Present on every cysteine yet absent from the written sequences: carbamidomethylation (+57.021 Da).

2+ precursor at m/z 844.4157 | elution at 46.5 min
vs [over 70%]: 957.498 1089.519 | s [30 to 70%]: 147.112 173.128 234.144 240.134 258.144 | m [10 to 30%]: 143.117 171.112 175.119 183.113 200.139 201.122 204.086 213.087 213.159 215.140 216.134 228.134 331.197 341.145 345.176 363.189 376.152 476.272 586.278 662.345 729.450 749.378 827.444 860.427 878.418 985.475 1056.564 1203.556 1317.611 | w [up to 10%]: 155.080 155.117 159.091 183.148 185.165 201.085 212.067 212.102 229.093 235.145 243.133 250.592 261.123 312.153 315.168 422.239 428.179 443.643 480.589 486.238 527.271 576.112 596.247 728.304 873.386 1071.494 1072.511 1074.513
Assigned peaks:
| m/z | ion |
|---|---|
| 147.11 | y1 |
| 234.14 | y2 |
| 363.19 | y3 |
| 476.27 | y4 |
| 662.35 | y5 |
| 749.38 | y6 |
| 878.42 | y7 |
| 1089.52 | y9 |
| 1203.56 | y10 |
| 1317.61 | y11 |
| 171.11 | b2 |
| 258.14 | b3 |
| 216.13 | y2-H2O |
| 345.18 | y3-H2O |
| 860.43 | y7-H2O |
| 1071.49 | y9-H2O |
| 1072.51 | y9-NH3 |
| 240.13 | b3-H2O |
| 143.12 | a2 |
| 173.13 | internal LS-CO |
| 183.11 | internal LS-H2O |
| 200.14 | internal IN-CO |
| 201.12 | internal LS |
| 212.10 | internal NP |
| 215.14 | internal LE-CO |
| 228.13 | internal IN |
| 229.09 | internal NN |
| 243.13 | internal LE |
| 315.17 | internal SIN |
| 341.15 | internal PNE |
| 428.18 | internal PNES |
| 159.09 | immonium W |
Likeliest peptide: GLSINNPNESWLESK (0.99)
Modifications: none | Calculated monoisotopic mass: 1686.8213 Da | Explained intensity: 58% | Bond coverage: 12 of 14 | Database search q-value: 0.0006 | Stretches of unproven order: G1-L2, P7-N8

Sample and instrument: Digest: trypsin. Measured on Orbitrap Fusion Lumos.